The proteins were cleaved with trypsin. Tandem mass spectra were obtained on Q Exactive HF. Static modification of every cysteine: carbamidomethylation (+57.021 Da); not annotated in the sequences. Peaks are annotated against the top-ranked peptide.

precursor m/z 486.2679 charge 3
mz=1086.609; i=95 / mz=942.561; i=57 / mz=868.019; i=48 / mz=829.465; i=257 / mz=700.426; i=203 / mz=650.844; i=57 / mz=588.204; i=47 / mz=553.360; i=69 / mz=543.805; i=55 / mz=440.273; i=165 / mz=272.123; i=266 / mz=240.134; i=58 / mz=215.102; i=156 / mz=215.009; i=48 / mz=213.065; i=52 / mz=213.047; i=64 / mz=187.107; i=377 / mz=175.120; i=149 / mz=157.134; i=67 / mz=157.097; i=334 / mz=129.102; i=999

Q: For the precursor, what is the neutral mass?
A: Subtract 1.00728 from the m/z and multiply the result by 3: 1455.782 Da.

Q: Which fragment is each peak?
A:
m/z 175.120: y1 +R
m/z 440.273: y3 +HK
m/z 553.360: y4 +I
m/z 700.426: y5 +F
m/z 829.465: y6 +E
m/z 942.561: y7 +I
m/z 1086.609: y9 +GS
m/z 543.805: y9(2+)
m/z 650.844: y11(2+) +DV
m/z 157.097: b2 +GV
m/z 272.123: b3 +D
m/z 129.102: a2
m/z 187.107: int VD-28
m/z 215.102: int VD

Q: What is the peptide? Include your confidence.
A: GVDVGSIEFIHKR, 99%

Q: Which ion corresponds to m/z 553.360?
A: For m/z 553.360, the assignment is y4: the last 4 residues (IHKR), charge 1+.

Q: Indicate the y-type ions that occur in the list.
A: y1, y3, y4, y5, y6, y7, y9 and y11.

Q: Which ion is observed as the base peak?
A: That's a2 at m/z 129.102, in other words the first 2 residues (GV), charge 1+, minus CO.

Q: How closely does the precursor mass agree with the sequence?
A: Calculated m/z 486.2684 implies an error of -1.1 ppm.